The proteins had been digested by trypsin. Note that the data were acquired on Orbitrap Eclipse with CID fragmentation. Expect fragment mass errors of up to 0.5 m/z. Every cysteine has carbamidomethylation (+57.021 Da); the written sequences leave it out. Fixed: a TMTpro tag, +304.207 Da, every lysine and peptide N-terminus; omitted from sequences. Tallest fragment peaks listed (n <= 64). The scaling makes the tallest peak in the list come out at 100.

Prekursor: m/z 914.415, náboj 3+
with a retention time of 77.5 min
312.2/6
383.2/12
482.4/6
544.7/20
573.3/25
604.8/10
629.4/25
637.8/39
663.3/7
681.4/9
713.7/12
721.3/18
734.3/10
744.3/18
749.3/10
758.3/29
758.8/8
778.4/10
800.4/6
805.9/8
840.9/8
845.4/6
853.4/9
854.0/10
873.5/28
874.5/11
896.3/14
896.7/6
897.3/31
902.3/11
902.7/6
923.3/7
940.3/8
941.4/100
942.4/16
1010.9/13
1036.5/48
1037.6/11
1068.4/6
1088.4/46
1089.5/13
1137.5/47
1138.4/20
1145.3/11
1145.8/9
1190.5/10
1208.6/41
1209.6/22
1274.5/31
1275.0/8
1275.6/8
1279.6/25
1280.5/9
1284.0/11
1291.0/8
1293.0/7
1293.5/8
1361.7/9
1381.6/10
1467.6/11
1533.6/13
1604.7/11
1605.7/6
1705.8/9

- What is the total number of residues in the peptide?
  22 amino acid residues.

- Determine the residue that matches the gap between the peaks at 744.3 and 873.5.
  The gap is 129.2, which matches glutamate (E), residue mass 129.0.

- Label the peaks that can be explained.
  y(2)+ = 312.2, y(3)+ = 383.2, y(4)+ = 482.4, y(5)+ = 629.4, y(6)+ = 744.3, y(7)+ = 873.5, y(8)+ = 1036.5, y(9)+ = 1137.5, y(10)+ = 1208.6, y(10)++ = 604.8, y(11)+ = 1279.6, y(13)+ = 1467.6, y(13)++ = 734.3, y(18)++ = 1010.9, y(19)++ = 1068.4, b(4)+ = 721.3, b(5)+ = 778.4, b(6)+ = 941.4, b(7)+ = 1088.4, b(7)++ = 544.7, b(8)++ = 573.3, b(9)+ = 1274.5, b(9)++ = 637.8, b(10)+ = 1361.7, b(10)++ = 681.4, b(12)+ = 1533.6, b(13)+ = 1604.7, b(14)+ = 1705.8, b(14)++ = 853.4, b(21)++ = 1284.0, y(10)-H2O+ = 1190.5, b(6)-H2O+ = 923.3, b(12)-H2O++ = 758.3, b(21)-H2O++ = 1275.0, y(7)+ 13C = 874.5, b(6)+ 13C = 942.4, y(8)+ 13C = 1037.6, b(7)+ 13C = 1089.5, y(9)+ 13C = 1138.4, y(10)+ 13C = 1209.6, y(11)+ 13C = 1280.5, b(13)+ 13C = 1605.7

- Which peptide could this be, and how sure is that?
  ADDDGYFGESTAATYEDFVAHR (very strong)

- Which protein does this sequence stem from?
  Methyltransferase SCO0408 (KY5_0275, A0A291Q193), residues 2 to 23.